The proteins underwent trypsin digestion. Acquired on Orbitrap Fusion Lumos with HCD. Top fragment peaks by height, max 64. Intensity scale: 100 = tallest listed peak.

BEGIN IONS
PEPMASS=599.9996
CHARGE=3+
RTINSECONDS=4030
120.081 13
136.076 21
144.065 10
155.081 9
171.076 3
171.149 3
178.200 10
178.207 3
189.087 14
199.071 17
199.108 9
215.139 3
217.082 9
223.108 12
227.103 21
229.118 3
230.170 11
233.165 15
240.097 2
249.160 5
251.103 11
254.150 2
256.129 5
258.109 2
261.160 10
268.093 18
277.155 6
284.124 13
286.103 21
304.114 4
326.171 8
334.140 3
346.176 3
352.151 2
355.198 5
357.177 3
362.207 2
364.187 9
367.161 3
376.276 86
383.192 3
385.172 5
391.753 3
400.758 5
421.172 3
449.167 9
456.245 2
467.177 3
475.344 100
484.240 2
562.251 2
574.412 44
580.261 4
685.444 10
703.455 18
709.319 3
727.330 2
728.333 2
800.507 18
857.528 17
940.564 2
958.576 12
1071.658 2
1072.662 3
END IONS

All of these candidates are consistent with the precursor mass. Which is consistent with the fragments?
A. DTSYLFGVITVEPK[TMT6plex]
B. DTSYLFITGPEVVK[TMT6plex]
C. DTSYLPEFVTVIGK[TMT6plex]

Option B.

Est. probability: 0.99
Assignments: Imm-F (120.081); Imm-Y (136.076); internal-GP (155.081); a2+ (189.087); b2-H2O+ (199.071); internal-PE-CO (199.108); internal-IT (215.139); b2+ (217.082); internal-SY-CO (223.108); internal-PE (227.103); internal-EV (229.118); tag ion (230.170); internal-LF-CO (233.165); internal-YL-CO (249.160); internal-SY (251.103); internal-TGP (256.129); internal-LF (261.160); internal-YL (277.155); internal-GPE (284.124); b3-H2O+ (286.103); b3+ (304.114); internal-PEV (326.171); internal-TSY-H2O (334.140); internal-SYL-H2O (346.176); internal-TSY (352.151); internal-FIT (362.207); internal-SYL (364.187); y1+ (376.276); internal-GPEV (383.192); internal-TGPE (385.172); y5-H2O++ (391.753); y5++ (400.758); b4-H2O+ (449.167); b4+ (467.177); y2+ (475.344); b5-H2O+ (562.251); y3+ (574.412); b5+ (580.261); y4-H2O+ (685.444); y4+ (703.455); b6-H2O+ (709.319); b6+ (727.330); y5+ (800.507); y6+ (857.528); y7-H2O+ (940.564); y7+ (958.576); y8+ (1071.658); y8+ M+1 (1072.662)